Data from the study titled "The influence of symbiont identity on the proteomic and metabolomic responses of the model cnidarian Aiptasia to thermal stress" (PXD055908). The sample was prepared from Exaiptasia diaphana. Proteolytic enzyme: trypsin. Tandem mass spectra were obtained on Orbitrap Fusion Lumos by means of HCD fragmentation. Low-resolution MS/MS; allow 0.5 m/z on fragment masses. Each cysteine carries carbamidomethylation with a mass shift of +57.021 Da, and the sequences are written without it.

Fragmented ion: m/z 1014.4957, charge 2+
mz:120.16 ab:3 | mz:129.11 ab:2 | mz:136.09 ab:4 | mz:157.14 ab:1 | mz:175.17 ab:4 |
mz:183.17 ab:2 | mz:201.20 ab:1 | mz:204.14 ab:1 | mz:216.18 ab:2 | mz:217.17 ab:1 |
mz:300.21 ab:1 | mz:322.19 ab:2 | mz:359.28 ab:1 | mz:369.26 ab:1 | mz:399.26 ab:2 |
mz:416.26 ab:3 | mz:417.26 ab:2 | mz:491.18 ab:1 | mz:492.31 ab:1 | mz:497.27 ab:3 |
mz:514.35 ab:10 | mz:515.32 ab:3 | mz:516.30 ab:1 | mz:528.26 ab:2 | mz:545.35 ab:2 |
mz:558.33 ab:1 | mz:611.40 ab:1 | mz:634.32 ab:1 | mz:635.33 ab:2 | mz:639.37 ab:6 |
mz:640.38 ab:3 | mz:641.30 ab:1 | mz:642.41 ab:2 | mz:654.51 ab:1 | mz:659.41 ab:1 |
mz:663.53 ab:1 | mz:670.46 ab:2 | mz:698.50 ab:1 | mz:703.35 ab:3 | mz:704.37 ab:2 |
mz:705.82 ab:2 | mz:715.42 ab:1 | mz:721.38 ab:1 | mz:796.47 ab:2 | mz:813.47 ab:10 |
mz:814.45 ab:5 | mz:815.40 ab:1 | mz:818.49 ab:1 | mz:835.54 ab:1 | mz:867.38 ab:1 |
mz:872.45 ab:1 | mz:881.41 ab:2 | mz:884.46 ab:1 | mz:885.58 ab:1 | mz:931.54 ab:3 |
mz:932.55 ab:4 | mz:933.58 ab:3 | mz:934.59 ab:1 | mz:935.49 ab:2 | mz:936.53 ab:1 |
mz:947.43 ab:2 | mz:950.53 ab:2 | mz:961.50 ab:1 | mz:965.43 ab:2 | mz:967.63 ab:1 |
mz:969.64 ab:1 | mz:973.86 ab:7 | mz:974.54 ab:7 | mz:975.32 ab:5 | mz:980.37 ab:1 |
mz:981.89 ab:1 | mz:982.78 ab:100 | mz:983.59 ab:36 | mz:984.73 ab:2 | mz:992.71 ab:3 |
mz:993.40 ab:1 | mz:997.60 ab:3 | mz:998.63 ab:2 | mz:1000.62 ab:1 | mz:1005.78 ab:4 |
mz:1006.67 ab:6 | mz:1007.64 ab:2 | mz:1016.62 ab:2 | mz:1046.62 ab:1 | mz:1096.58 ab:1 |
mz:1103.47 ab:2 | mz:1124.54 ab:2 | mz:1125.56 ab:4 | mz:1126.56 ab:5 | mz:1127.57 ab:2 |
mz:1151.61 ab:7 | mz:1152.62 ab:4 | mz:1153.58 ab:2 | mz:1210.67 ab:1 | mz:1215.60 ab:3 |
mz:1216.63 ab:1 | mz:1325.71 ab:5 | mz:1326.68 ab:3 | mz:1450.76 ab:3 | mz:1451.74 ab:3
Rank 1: RLEDLADAIVNDFAYM(ox)R - firm, 99%
Mods: oxidation on M16 | Formula: C88H138N24O29S | Theoretical neutral mass: 2026.9782 Da | Precursor mass error: -0.7 ppm | Bonds covered: 7 of 16 | Observed mass: 2026.977 Da | Order not fixed by the main ion series: R1-E3, L5-D7, A8-I9, N11-D12, F13-M16
Ion assignments: y1 175.17 | y5 703.35 | y7 932.55 | y10 1215.60 | b3 399.26 | b4 514.35 | b7 813.47 | b9 997.60 | b12 1325.71 | y9-H2O 1126.56 | b4-NH3 497.27 | b7-NH3 796.47 | a6 670.46 | parent-H2O++ 1005.78 | imm. F 120.16 | imm. Y 136.09 | b4 13C 515.32 | y5 13C 704.37 | b7 13C 814.45 | y7 13C 933.58 | b9 13C 998.63 | y10 13C 1216.63 | b12 13C 1326.68